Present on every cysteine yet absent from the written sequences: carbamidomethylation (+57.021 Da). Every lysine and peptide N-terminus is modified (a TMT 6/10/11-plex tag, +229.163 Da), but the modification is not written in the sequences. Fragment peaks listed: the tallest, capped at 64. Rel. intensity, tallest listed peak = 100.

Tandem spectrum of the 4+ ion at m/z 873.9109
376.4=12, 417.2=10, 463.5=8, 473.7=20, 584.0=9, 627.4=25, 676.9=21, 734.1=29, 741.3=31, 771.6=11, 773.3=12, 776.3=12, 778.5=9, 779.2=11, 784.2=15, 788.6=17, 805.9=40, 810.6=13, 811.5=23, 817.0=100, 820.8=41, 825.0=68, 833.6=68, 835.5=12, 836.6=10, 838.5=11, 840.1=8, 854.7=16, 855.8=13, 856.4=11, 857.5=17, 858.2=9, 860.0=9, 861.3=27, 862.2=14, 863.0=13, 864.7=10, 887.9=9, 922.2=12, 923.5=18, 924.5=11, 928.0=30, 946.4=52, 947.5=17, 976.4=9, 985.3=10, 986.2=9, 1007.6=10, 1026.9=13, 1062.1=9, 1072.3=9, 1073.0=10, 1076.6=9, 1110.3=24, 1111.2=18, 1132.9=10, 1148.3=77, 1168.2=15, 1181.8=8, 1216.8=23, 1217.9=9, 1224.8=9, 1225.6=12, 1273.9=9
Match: SQASMVINS[Phospho]DT[Phospho]DDEEEVSAALTLAHLK
Probability correct: 98%
Elemental formula: C135[13C]8H238N34[15N]2O58P2S
Monoisotopic mass: 3491.6186 Da
Share of listed intensity explained: 31%
Bond coverage: 11 of 26
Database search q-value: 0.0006
Organism: Homo sapiens
Measured neutral mass: 3491.614 Da
Stretches of unproven order: S1-M5, S9-T11, D13-E14, E16-V17, S18-T22, L23-L26
Peak annotations: 376.4 y1 | 810.6 y5 | 627.4 y10^2 | 741.3 y12^2 | 805.9 y13^2 | 928.0 y15^2 | 985.3 y16^2 | 1216.8 y19^2 | 1273.9 y20^2 | 734.1 b5 | 833.6 b6 | 946.4 b7 | 1007.6 y7-NH3 | 417.2 a2 or b6^2 | 947.5 b7 13C

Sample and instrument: The biological source of the sample is Homo sapiens. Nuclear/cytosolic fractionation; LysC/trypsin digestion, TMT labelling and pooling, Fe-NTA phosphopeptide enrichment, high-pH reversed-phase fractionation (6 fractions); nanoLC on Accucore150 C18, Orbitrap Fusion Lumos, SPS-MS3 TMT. Conditions of this sample: strain: HEK293T; material: cells; extract: phosphopeptide enrichment (Fe-NTA); fraction: 6. Cleavage enzyme: trypsin. Acquisition: CID on Orbitrap Fusion Lumos. Fragment m/z values are accurate only to about 0.5.